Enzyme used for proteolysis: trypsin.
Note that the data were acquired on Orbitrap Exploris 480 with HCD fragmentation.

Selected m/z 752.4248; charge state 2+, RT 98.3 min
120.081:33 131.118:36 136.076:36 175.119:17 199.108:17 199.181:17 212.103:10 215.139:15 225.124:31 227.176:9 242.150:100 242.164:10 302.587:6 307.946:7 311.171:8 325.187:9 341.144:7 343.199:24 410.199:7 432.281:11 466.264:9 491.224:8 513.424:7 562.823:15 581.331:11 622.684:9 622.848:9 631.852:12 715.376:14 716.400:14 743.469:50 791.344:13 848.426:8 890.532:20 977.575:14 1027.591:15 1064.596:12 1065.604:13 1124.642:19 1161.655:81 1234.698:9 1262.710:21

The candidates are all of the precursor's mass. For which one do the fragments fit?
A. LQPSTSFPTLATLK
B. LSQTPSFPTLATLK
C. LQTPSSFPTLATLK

Candidate C: LQTPSSFPTLATLK.

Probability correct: 99%
Peak assignments: 120.081 imm(F); 199.108 internal TP; 215.139 internal TL; 225.124 b2-NH3; 242.150 b2; 325.187 b3-H2O; 343.199 b3; 432.281 y4; 581.331 y11++; 622.848 y12-H2O++; 631.852 y12++; 743.469 y7; 890.532 y8; 977.575 y9; 1064.596 y10; 1065.604 y10 isotope; 1161.655 y11; 1262.710 y12